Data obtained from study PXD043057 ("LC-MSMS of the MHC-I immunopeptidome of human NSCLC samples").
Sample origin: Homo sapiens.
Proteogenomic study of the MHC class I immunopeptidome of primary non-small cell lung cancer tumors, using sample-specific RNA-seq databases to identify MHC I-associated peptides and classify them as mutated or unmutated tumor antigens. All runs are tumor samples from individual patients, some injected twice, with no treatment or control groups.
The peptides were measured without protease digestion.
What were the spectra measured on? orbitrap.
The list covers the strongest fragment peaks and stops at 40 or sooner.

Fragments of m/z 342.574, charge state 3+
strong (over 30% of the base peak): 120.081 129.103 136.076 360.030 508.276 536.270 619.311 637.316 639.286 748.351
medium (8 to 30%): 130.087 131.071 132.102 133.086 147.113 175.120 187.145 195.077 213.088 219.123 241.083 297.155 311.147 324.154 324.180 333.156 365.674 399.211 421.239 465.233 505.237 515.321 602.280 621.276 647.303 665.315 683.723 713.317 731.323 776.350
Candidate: IVKKSPILK
Chance of being right: 0.80
Measured neutral mass: 1024.700 Da
Assigned peaks:
y1-H2O 129.103
y1 147.113
y1-NH3 130.087
y3(2+) 187.145